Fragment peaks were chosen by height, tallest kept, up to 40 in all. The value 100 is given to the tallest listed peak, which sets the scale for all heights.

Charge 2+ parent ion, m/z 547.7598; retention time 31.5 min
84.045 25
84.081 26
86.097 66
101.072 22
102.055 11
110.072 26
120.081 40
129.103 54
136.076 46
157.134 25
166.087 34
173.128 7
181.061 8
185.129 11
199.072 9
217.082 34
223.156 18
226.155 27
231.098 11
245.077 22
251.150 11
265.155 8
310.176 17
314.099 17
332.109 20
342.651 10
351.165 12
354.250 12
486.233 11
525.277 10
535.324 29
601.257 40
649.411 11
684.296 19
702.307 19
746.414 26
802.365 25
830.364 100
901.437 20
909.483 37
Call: REAEDTQVF - 99%
PTMs: none; Molecular formula: C46H71N13O18; Calculated monoisotopic mass: 1093.5040 Da; Precursor error: +1.0 ppm; Backbone bonds with an ion: 5 of 8; Protein: Proline-rich AKT1 substrate 1 (AKT1S1, Q96B36); Location: 228-236; Protein's organism: Homo sapiens
Marked peaks: 84.05 is imm(E-H2O), 101.07 is imm(Q), 102.06 is imm(E), 120.08 is imm(F), 166.09 is y1, 265.16 is y2, 342.65 is b6-H2O(2+), 486.23 is b4, 601.26 is b5, 684.30 is b6-H2O, 702.31 is b6, 802.37 is a7, 830.36 is b7

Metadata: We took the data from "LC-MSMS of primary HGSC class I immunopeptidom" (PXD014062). Organism: Homo sapiens. Conditions of this sample: material: ovarian tumor tissue; clinical group: high-grade serous ovarian carcinoma; extract: MHC class I immunoprecipitated peptides (W6/32). Enzyme: none (no digestion step). Recorded on Q Exactive HF.